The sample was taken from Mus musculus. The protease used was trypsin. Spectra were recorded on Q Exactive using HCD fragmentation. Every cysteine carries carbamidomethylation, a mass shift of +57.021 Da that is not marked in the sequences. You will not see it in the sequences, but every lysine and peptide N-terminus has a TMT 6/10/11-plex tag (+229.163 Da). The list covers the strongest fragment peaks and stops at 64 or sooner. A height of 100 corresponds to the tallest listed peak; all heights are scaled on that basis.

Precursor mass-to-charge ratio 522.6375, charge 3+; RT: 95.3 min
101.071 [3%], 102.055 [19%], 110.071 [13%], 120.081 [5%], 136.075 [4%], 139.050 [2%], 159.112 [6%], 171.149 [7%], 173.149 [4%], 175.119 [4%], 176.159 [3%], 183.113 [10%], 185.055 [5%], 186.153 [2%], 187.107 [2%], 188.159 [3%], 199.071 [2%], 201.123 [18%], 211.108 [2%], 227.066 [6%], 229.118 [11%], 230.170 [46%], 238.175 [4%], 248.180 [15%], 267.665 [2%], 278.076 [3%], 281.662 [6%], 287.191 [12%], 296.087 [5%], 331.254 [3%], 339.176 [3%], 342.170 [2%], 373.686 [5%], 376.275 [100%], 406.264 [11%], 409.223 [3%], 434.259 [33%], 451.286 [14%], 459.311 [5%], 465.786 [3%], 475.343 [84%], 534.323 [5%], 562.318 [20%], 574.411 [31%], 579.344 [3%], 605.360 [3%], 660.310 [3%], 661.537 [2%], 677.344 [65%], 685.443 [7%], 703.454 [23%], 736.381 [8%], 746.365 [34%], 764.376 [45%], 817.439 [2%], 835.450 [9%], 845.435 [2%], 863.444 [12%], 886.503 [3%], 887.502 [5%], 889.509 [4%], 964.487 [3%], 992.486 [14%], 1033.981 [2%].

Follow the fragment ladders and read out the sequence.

The precursor ion at m/z 522.6375 carries charge 3+, so its neutral mass is 1564.891 Da.

y series, reading in from the C-terminus, initial value water plus a proton (19.018):
y1 376.275: +357.257 = K(+229.16)
y2 475.343: +99.068 = V
y3 574.411: +99.068 = V
y4 703.454: +129.043 = E
Interval from the last y ion to the full peptide (MH+): 862.44 = an unread stretch

Take a proton (1.007) as the start and read the b series from the N-terminus:
b1 287.191: +286.184 = G with the terminal +229.16
b2 434.259: +147.068 = F
b3 562.318: +128.059 = Q
b4 677.344: +115.026 = D
b5 764.376: +87.032 = S
b6 863.444: +99.068 = V
b7 992.486: +129.042 = E
Remainder from the last b ion to MH+ minus water: 555.40 = an unread stretch

matched_peptide = GFQDSVEVVK; calculated_mass = 1564.887 Da.

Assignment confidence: high
Fragment matches:
y1 376.275
y2 475.343
y2++ 238.175
y3 574.411
y4 703.454
b1 287.191
b2 434.259
b3 562.318
b4 677.344
b5 764.376
b6 863.444
b7 992.486
y4-H2O 685.443
b5-H2O 746.365
b6-H2O 845.435
a2 406.264
a3 534.323
a5 736.381
a6 835.450
a7 964.487
internal-SV-CO 159.112
internal-SV 187.107
internal-VE-CO 201.123
internal-VE-H2O 211.108
internal-VE 229.118
immonium Q 101.071
immonium E 102.055
immonium F 120.081
intact tag 230.170